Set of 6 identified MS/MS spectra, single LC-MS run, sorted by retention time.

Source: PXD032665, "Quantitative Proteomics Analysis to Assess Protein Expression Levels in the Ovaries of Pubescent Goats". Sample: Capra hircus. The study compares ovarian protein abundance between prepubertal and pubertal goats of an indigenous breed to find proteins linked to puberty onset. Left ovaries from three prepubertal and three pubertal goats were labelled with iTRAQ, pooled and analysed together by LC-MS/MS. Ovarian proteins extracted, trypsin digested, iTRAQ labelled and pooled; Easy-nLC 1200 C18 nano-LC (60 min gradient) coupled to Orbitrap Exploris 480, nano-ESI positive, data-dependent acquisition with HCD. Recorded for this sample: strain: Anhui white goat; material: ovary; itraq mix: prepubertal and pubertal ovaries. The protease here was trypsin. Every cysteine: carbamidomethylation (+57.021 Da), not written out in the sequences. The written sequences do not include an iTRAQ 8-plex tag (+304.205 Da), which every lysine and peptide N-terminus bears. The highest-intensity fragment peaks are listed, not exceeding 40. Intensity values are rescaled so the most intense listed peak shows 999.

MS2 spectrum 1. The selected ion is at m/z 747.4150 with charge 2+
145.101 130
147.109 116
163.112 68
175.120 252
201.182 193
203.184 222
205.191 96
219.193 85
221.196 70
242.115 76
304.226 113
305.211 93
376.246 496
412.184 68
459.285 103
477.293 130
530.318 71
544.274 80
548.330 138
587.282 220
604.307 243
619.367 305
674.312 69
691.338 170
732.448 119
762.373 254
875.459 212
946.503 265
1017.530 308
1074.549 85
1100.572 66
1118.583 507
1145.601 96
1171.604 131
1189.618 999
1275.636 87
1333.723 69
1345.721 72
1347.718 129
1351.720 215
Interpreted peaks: y1+ 175.12 | y6+ 604.31 | y7+ 691.34 | y8+ 762.37 | y9+ 875.46 | y10+ 946.50 | y11+ 1017.53 | y12+ 1118.58 | b1+ 376.25 | b2+ 477.29 | b3+ 548.33 | b4+ 619.37 | b5+ 732.45 | y6-NH3+ 587.28 | y7-NH3+ 674.31 | y12-H2O+ 1100.57 | b2-H2O+ 459.29 | b3-H2O+ 530.32 | internal-SPG 242.12 | intact tag 305.21
Match: ATAALASPGSTSR
Match probability: 0.99
Theoretical neutral mass: 1492.8152 Da; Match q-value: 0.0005

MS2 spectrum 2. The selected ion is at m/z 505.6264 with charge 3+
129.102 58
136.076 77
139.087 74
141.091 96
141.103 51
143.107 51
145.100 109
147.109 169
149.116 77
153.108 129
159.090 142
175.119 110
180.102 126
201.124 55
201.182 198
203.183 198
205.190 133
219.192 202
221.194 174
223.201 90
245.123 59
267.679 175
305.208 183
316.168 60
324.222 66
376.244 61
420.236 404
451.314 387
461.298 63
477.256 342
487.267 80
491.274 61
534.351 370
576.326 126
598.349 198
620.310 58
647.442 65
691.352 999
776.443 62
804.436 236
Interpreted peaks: y1+ 451.31 | y2+ 598.35 | b1+ 420.24 | b2+ 477.26 | b3+ 576.33 | b4+ 691.35 | b5+ 804.44 | y2-CH4SO+ 534.35 | a5+ 776.44 | intact tag 305.21
Match: N(deam)GVDLLM(ox)K
Match probability: 0.99
Theoretical neutral mass: 1513.8635 Da; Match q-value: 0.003

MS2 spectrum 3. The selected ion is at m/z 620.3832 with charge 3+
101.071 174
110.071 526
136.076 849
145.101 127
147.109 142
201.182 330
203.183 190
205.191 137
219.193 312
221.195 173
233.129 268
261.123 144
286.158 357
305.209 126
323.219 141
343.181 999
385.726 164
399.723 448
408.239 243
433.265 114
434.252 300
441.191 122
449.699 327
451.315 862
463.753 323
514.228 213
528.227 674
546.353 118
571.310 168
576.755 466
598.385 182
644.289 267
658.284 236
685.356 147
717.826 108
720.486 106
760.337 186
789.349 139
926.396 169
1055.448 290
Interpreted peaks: y1+ 451.32 | y4+ 720.49 | b1+ 434.25 | b2+ 571.31 | b2++ 286.16 | b3+ 685.36 | b3++ 343.18 | b4++ 399.72 | b5++ 463.75 | imm. Q 101.07 | imm. H 110.07 | intact tag 305.21
Match: EHNLQVLGLVK isolated at M+1
Match probability: 0.99
Theoretical neutral mass: 1857.1297 Da; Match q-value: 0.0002

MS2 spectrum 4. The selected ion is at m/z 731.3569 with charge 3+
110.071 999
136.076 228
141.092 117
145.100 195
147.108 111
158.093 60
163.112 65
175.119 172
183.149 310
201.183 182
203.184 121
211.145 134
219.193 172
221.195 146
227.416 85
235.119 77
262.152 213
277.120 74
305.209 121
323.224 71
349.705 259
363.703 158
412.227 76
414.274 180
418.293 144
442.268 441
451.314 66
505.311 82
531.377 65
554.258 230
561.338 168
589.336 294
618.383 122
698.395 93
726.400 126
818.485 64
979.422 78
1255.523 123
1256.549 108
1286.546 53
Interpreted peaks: y1+ 175.12 | y2+ 262.15 | y4+ 554.26 | y7+ 979.42 | y9+ 1255.52 | b1+ 442.27 | b2+ 589.34 | b3+ 726.40 | b3++ 363.70 | b4++ 412.23 | y1-NH3+ 158.09 | a1+ 414.27 | a2+ 561.34 | a3+ 698.40 | internal-PL-CO 183.15 | internal-PL 211.15 | internal-HP 235.12 | internal-FE 277.12 | imm. H 110.07 | imm. Y 136.08
Match: HFHPLFEYFDYESR isolated at M+1
Match probability: 0.99
Theoretical neutral mass: 2190.0477 Da; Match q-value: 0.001

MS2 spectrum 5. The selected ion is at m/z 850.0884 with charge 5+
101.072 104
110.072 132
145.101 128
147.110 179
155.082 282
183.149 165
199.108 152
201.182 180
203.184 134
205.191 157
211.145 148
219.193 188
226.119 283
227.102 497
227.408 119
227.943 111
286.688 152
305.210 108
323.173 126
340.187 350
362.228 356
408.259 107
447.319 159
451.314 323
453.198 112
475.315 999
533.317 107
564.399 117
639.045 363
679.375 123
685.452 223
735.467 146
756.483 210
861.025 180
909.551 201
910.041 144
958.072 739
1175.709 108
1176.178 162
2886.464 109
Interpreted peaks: y1+ 451.31 | y2+ 564.40 | y4+ 735.47 | y10++ 861.03 | y11++ 909.55 | y12++ 958.07 | y12+++ 639.05 | y17++ 1175.71 | b1+ 362.23 | b2+ 475.32 | b4+ 685.45 | b5+ 756.48 | a2+ 447.32 | internal-PG 155.08 | internal-IP-CO 183.15 | internal-PE-CO 199.11 | internal-IP 211.15 | internal-PGA 226.12 | internal-PE 227.10 | internal-PEL 340.19 | internal-PEPE 453.20 | intact tag 305.21
Match: GIPLATGDTSPEPELLPGAPLPPPKEVIN(deam)GNIK isolated at M+1
Match probability: 0.90
Theoretical neutral mass: 4244.4076 Da

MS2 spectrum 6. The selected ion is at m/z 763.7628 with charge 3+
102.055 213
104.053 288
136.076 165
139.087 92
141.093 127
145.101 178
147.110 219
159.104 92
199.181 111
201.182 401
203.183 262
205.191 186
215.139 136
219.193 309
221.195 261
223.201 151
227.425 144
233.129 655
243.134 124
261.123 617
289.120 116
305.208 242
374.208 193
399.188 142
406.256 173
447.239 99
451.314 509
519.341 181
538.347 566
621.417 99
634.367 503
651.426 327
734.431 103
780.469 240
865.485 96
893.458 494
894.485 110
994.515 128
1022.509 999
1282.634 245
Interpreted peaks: y1+ 451.31 | y2+ 538.35 | y3+ 651.43 | y4+ 780.47 | b1+ 406.26 | b2+ 519.34 | b3+ 634.37 | b5+ 893.46 | b6+ 1022.51 | b8+ 1282.63 | a6+ 994.52 | internal-PY-CO 233.13 | internal-PY 261.12 | imm. E 102.06 | imm. M 104.05 | imm. Y 136.08 | intact tag 305.21
Match: TLDQMEPYLLELSK isolated at M+1
Match probability: 0.99
Theoretical neutral mass: 2287.2595 Da; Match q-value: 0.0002